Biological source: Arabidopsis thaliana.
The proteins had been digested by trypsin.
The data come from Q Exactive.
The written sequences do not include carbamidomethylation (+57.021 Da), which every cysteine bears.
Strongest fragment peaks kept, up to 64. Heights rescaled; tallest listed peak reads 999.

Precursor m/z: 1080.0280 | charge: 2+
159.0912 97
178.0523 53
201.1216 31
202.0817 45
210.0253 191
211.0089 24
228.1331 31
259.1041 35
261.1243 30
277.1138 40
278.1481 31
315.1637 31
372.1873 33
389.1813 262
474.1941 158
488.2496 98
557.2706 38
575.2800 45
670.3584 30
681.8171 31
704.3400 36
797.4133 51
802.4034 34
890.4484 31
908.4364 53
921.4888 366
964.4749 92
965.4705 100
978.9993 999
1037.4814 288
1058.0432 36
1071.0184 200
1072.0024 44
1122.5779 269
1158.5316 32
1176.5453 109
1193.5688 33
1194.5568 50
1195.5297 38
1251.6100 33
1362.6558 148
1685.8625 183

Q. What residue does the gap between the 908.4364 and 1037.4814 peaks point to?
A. Measured gap 129.0450 versus residue mass 129.0426: a match to glutamate (E).

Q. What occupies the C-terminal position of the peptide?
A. R = arginine.

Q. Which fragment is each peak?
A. y5+ at 557.2706; y6+ +F at 704.3400; y8+ +FG at 908.4364; y9+ +E at 1037.4814; y12+ +PLD at 1362.6558; y12++ at 681.8171; y15+ +PII at 1685.8625; y16++ +R at 921.4888; y17++ +D at 978.9993; b4+ at 474.1941; b7+ +PII at 797.4133; b10+ +PLD at 1122.5779; b11+ +E at 1251.6100; b17++ at 964.4749; parent-H2O++ at 1071.0184

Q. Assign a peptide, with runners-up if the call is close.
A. SDDRPIIPLDEFGFTHSGR - near certain, 99%

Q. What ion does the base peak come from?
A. You are looking at y17++ at m/z 978.9993, which corresponds to the last 17 residues (DRPIIPLDEFGFTHSGR), charge 2+.

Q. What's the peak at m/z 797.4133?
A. m/z 797.4133 is identified as b7+, representing the first 7 residues (SDDRPII), charge 1+.

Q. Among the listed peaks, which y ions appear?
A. y5, y6, y8, y9, y12, y15, y16 and y17.